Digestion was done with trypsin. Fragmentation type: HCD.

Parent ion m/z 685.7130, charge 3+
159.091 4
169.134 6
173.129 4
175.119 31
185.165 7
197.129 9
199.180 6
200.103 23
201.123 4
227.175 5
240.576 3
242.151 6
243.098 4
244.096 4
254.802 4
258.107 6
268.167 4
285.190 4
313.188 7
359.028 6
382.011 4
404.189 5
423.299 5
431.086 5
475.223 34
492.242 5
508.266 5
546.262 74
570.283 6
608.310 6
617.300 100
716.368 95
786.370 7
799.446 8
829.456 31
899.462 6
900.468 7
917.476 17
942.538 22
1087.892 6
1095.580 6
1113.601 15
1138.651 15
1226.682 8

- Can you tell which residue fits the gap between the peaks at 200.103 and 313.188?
  The gap is 113.085, which matches leucine or isoleucine (L/I), residue mass 113.084.

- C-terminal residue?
  R, arginine.

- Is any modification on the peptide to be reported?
  No modifications to list.

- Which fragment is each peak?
  175.119: y1, 404.189: y3, 475.223: y4, 546.262: y5, 617.300: y6, 716.368: y7, 829.456: y8, 942.538: y9, 1138.651: y11, 200.103: b3, 313.188: b4, 570.283: b6, 917.476: b9, 1113.601: b11, 1226.682: b12, 899.462: b9-H2O, 1095.580: b11-H2O, 285.190: a4, 169.134: PV-CO internal, 173.129: LS-CO internal, 197.129: PV internal, 199.180: LI-CO internal, 201.123: LS internal, 227.175: LI internal, 242.151: LQ internal, 258.107: QE internal, 423.299: PVLI internal

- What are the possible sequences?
  GAALQELSFPVLIVAAANDR
Estimated probability: 99%
Also possible: nothing close

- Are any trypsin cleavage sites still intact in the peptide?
  Missed cleavages: none.

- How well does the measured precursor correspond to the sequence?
  Calculated m/z: 685.7126; error: +0.5 ppm.

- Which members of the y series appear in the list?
  y1, y3, y4, y5, y6, y7, y8, y9 and y11.